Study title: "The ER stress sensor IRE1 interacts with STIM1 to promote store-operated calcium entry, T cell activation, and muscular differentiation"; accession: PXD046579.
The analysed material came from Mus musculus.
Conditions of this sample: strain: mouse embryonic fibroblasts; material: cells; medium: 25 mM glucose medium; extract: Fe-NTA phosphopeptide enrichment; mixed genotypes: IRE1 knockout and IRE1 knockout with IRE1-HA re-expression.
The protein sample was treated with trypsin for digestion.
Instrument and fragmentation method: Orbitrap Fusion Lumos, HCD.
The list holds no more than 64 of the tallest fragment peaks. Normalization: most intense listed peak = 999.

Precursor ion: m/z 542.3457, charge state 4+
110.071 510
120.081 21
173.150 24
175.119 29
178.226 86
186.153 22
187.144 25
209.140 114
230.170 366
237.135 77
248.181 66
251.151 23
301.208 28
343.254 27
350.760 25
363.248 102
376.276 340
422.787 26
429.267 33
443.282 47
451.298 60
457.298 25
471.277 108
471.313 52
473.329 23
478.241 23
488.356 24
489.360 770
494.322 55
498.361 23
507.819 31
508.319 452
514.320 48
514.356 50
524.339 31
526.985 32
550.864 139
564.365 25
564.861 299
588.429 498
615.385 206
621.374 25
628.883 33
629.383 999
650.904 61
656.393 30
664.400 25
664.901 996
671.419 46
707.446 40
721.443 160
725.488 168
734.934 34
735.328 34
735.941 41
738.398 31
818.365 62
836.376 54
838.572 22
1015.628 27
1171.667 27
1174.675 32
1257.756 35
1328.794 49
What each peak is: 376.276 [y1 +K[TMT6plex]], 489.360 [y2 +I], 588.429 [y3 +V], 725.488 [y4 +H], 363.248 [y4²⁺], 838.572 [y5 +I], 343.254 [b1 +[TMT6plex]-L], 350.760 [b2²⁺ +K[TMT6plex]], 422.787 [b4²⁺ +GS], 451.298 [b5²⁺ +G], 1015.628 [b6 +N], 508.319 [b6²⁺], 564.861 [b7²⁺ +L], 1257.756 [b8 +E], 629.383 [b8²⁺], 1328.794 [b9 +A], 664.901 [b9²⁺], 721.443 [b10²⁺ +I], 526.985 [b11³⁺ +H], 656.393 [b9-NH3²⁺], 209.140 [internal-HV-CO], 237.135 [internal-HV], 251.151 [internal-IH], 110.071 [imm. H], 230.170 [cleaved tag]
Sequences that fit:
1) [TMT6plex]-LK[TMT6plex]GSGNLEAIHVIK[TMT6plex] [99%]
Modifications: a TMT 6/10/11-plex tag on the N-terminus, a TMT 6/10/11-plex tag on K2 and a TMT 6/10/11-plex tag on K14; Elemental formula: C90[13C]12H175N22[15N]3O25; Calculated mass: 2165.3505 Da; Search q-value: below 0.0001; Species: Mus musculus; Observed mass: 2165.354 Da